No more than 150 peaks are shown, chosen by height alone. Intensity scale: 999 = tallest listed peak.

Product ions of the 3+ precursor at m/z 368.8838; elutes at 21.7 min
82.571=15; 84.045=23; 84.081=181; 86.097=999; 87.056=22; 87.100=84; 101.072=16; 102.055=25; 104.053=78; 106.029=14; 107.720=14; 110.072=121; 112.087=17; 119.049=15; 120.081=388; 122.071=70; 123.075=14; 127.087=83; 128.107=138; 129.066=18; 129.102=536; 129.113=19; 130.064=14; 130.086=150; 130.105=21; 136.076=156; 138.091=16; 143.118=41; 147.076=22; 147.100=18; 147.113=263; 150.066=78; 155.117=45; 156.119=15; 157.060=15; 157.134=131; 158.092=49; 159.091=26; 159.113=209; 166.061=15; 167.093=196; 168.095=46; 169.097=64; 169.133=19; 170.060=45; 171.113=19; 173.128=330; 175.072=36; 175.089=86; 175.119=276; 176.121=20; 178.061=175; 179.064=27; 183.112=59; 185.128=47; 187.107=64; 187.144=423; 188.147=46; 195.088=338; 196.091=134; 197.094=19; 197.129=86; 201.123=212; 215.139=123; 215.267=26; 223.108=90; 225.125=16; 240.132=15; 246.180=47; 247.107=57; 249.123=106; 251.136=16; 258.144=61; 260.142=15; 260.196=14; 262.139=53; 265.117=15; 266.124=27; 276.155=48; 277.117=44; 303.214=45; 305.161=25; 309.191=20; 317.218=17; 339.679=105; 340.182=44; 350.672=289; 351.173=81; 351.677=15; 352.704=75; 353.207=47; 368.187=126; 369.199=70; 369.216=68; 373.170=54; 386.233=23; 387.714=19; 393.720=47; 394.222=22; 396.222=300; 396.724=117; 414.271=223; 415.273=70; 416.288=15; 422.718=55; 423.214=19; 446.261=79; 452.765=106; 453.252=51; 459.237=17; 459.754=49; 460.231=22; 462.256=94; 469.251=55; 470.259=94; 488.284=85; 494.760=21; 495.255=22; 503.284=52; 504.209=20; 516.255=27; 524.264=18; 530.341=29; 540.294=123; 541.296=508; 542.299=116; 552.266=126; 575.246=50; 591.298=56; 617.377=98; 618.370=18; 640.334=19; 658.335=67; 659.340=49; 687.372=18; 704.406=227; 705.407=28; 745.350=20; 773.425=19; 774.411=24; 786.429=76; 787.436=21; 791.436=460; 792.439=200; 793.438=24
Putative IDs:
#1 VTLSSSNLKR (99%)
Theoretical neutral mass: 1103.6299 Da
Explained intensity: 33%
Cleavages seen: 8 of 9
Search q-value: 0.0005
Organism: Nasonia vitripennis
Order not shown by the fragments: N7-L8
Fragment annotation:
ion	m/z
y1	175.119
y2	303.214
y4	530.341
y5	617.377
y5++	309.191
y6	704.406
y6++	352.704
y7	791.436
y7++	396.222
y8++	452.765
y9++	503.284
b2	201.123
y1-NH3	158.092
y6-NH3	687.372
y7-H2O	773.425
y7-NH3	774.411
y7-NH3++	387.714
b2-H2O	183.112
b5-H2O	470.259
a2	173.128
immonium K-NH3	84.081
immonium L/I	86.097
immonium N	87.056
immonium R-NH3	112.087
immonium R	129.113
immonium L/I isotope	87.100
y1 isotope	176.121
y6++ isotope	353.207
y7++ isotope	396.724
y6 isotope	705.407
y7 isotope	792.439
y7 2nd isotope	793.438

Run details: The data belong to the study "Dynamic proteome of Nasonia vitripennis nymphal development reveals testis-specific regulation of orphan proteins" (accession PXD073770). Material from Nasonia vitripennis was analysed. For digestion, trypsin was used. Acquired on Q Exactive HF.